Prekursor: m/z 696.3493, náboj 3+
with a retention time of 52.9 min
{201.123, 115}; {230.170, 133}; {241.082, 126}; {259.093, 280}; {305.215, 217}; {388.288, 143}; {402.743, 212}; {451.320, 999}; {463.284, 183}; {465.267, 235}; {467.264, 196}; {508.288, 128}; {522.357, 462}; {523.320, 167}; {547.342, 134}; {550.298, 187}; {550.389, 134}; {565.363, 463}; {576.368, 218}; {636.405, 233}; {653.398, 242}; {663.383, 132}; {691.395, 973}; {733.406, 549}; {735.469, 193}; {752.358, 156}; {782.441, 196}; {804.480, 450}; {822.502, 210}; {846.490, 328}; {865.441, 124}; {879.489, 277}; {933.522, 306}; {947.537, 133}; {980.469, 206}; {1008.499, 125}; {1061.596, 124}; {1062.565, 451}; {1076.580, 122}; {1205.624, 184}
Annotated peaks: tag ion 305.215, y8 980.469, b2 550.298, y6 752.358, b3 663.383, y4 508.288, b6 1008.499, y7 865.441
Top candidate: (+304.21)-MNLSEEVDLEDYVAR
Reliability: probable
Alternative assignments: -
Modifications: a TMTpro tag on the N-terminus
Molecular formula: C83[13C]7H144N20[15N]2O32S
Error: +2.3 ppm
Backbone bonds with an ion: 7 of 14
Protein's organism: Mus musculus
Neutral mass: 2086.026 Da
Residues whose order the peaks leave open: M1-N2, S4-E6, E10-D11, Y12-R15

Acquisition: Taxonomy: Mus musculus. Conditions of this sample: multiplex: pooled TMTpro-16plex channels of mixed experimental conditions. Cleaved with trypsin. Precursors were fragmented using HCD; instrument: Orbitrap Eclipse.